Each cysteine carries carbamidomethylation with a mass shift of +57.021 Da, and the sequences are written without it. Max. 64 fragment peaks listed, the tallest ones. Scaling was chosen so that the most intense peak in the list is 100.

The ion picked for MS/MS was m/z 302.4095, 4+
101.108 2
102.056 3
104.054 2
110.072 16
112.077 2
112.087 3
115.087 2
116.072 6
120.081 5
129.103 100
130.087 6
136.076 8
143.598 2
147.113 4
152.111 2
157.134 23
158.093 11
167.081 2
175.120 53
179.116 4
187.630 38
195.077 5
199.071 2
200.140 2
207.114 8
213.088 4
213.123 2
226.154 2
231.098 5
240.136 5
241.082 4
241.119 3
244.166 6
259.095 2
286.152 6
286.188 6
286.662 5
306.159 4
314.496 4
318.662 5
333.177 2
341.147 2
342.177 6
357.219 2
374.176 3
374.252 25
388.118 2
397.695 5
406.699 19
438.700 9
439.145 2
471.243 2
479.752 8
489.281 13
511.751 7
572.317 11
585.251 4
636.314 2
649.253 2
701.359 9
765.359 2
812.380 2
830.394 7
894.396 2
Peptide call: AIKEEM[+15.9949]DAKR
Reliability: confident, 99%
Could also be: n/a
Mods: oxidation on M6; Theoretical neutral mass: 1205.6074 Da; Explained intensity: 51%; Cleavages seen: 8 of 9; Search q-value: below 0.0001; Protein: Ribosomal protein L19 (NCU05804, Q7S5N9); Position in protein: 154-163; Taxon: Neurospora crassa; Measured neutral mass: 1205.609 Da; Order not shown by the fragments: A1-I2
What each peak is:
* 175.120 = y1
* 152.111 = y2 2+
* 374.252 = y3
* 187.630 = y3 2+
* 489.281 = y4
* 636.314 = y5
* 318.662 = y5 2+
* 765.359 = y6
* 894.396 = y7
* 511.751 = y8 2+
* 158.093 = y1-NH3
* 286.188 = y2-NH3
* 143.598 = y2-NH3 2+
* 179.116 = y3-NH3 2+
* 572.317 = y5-CH4SO
* 286.662 = y5-CH4SO 2+
* 701.359 = y6-CH4SO
* 374.176 = y6-H2O 2+
* 438.700 = y7-H2O 2+
* 479.752 = y8-CH4SO 2+
* 213.123 = b4-NH3 2+
* 157.134 = a2
* 200.140 = AK internal
* 231.098 = EE-CO internal
* 241.082 = EE-H2O internal
* 259.095 = EE internal
* 101.108 = immonium K
* 102.056 = immonium E
* 104.054 = immonium M
* 112.087 = immonium R-NH3

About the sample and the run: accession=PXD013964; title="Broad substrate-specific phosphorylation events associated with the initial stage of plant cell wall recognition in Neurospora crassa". Sample origin: Neurospora crassa. The sample: strain: FGSC 2489; genotype: wild type; medium: Vogel's salts, pre-grown on 2% sucrose; treatment: D-xylose; dose: 2 mM; time: 2 minute. Digestion enzyme: trypsin. Analysis was carried out on Q Exactive.